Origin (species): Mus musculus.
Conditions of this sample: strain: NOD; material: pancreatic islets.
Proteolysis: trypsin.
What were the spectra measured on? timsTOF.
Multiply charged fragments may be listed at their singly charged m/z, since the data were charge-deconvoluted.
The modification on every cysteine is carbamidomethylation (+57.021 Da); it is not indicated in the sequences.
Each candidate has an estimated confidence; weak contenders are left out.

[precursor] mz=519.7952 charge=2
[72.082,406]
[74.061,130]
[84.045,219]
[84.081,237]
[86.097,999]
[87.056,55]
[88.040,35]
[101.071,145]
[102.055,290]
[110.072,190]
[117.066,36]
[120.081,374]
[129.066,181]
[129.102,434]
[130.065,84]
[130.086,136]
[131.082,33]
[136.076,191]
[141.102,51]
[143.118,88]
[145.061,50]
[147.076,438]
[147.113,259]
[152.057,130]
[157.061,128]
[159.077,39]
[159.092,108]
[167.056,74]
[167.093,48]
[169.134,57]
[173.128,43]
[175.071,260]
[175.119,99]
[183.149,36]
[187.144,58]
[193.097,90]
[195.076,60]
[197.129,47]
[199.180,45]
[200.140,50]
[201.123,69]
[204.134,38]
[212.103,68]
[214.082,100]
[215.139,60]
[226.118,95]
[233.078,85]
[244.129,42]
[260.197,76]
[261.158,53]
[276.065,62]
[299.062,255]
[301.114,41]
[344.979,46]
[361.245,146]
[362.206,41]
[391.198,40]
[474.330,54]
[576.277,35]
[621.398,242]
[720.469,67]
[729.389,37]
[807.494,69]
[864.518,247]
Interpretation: SSGSVFITLK, probability 99%
Modified residues: none
Explained intensity: 63%
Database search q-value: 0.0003
Source protein: Signal recognition particle 14 kDa protein (Srp14, P16254)
Taxon: Mus musculus
What each peak is: y1 (147.11); y2 (260.20); y3 (361.25); y4 (474.33); y5 (621.40); y6 (720.47); y7 (807.49); y8 (864.52); b2 (175.07); y1-H2O (129.10); y1-NH3 (130.09); b2-H2O (157.06); b3-H2O (214.08); b4-H2O (301.11); a2 (147.08); int SG-CO (117.07); int SG (145.06); int IT-CO (187.14); int IT-H2O (197.13); int IT (215.14); int GSV-H2O (226.12); int GSV (244.13); int FI (261.16); int FIT (362.21); int GSVF (391.20); immonium V (72.08); immonium T (74.06); immonium K-NH3 (84.08); immonium L/I (86.10); immonium F (120.08)